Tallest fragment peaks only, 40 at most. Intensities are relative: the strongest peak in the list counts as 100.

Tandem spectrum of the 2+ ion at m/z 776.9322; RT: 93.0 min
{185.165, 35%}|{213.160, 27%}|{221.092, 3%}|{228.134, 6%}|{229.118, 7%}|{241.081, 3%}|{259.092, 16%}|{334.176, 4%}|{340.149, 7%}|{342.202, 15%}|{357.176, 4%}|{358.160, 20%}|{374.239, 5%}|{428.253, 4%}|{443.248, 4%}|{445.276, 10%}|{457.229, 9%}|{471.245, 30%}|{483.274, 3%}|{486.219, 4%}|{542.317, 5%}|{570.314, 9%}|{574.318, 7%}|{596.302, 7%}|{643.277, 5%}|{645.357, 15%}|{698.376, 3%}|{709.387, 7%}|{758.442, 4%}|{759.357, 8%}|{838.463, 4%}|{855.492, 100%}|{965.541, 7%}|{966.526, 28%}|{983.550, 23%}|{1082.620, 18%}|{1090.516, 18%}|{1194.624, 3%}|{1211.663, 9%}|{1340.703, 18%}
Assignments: 374.239 [y3 +NIK], 445.276 [y4 +A], 574.318 [y5 +E], 645.357 [y6 +A], 758.442 [y7 +I], 855.492 [y8 +P], 428.253 [y8++], 983.550 [y9 +Q], 1082.620 [y10 +V], 1211.663 [y11 +E], 1340.703 [y12 +E], 213.160 [b2 +IV], 342.202 [b3 +E], 471.245 [b4 +E], 570.314 [b5 +V], 698.376 [b6 +Q], 838.463 [y8-NH3], 965.541 [y9-H2O], 966.526 [y9-NH3], 483.274 [y9-H2O++], 185.165 [a2], 443.248 [a4], 542.317 [a5], 228.134 [internal-VQ], 229.118 [internal-VE], 241.081 [internal-EE-H2O], 259.092 [internal-EE], 340.149 [internal-VEE-H2O], 357.176 [internal-EVQ], 358.160 [internal-VEE], 457.229 [internal-VEEV], 486.219 [internal-EEVQ], 596.302 [internal-PIAEAN]
Interpretation: IVEEVQPIAEANIK - 99%
Modifications: none
Calculated mass: 1551.8508 Da
Error: -0.6 ppm
Explained intensity: 91%
From protein: Trigger factor (tig, O67358)
Neutral mass: 1551.850 Da

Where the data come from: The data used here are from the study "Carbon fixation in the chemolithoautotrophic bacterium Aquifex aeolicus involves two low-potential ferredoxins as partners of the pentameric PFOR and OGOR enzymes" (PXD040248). The sample originates from Aquifex aeolicus. The sample: strain: VF5; material: cells; medium: SME mineral medium with thiosulfate under H2/CO2; time: late exponential phase; extract: total protein extract (5% SDS), S-Trap digestion. Enzyme: trypsin. Fragmentation by HCD; spectra measured on Q Exactive.